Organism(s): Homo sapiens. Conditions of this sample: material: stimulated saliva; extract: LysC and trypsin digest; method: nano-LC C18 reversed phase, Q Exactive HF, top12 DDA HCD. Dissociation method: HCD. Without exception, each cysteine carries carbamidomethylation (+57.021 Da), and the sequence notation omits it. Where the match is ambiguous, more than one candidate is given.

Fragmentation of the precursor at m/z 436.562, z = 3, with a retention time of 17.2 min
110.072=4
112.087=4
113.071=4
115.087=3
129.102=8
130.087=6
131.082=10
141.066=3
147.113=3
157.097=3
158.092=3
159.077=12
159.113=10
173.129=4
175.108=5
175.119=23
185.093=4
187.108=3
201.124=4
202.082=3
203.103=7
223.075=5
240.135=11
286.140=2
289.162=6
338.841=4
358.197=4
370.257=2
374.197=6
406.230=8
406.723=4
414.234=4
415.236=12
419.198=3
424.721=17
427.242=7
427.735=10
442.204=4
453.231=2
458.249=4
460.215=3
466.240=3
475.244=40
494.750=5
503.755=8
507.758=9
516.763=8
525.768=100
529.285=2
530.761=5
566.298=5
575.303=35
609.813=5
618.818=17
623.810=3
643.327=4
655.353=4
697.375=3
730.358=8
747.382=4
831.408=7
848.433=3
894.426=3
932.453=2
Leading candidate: ASVTTTSNASGRR
Conf.: very high, 99%
Close rivals: nothing close
Modified residues: none | Chemical formula: C50H90N20O21 | Monoisotopic mass: 1306.6589 Da | Matched intensity: 71% | Protein match: Keratin, type I cytoskeletal 13 (KRT13, P13646) | Protein's organism: Homo sapiens | Observed mass: 1306.664 Da
Explained peaks: 525.768 = y10^2, 475.244 = y9^2, 575.303 = y11^2, 175.119 = y1, 618.818 = y12^2, 424.721 = y8^2, 159.077 = b2, 240.135 = b3-H2O, 131.082 = a2, 159.113 = internal-SV-CO, 730.358 = y7-NH3, 516.763 = y10-H2O^2, 831.408 = y8-NH3, 203.103 = internal-TT, 374.197 = y7^2, 566.298 = y11-H2O^2, 609.813 = y12-H2O^2, 175.108 = internal-TT-CO, 112.087 = imm R-NH3, 458.249 = y4-NH3, 643.327 = y6-NH3, 185.093 = internal-TT-H2O, 201.124 = internal-VT, 173.129 = internal-VT-CO, 747.382 = y7, 141.066 = b2-H2O, 466.240 = y9-H2O^2, 187.108 = internal-SV, 848.433 = y8, 202.082 = internal-SN, 158.092 = y1-NH3, 529.285 = y5-NH3, 932.453 = y9-NH3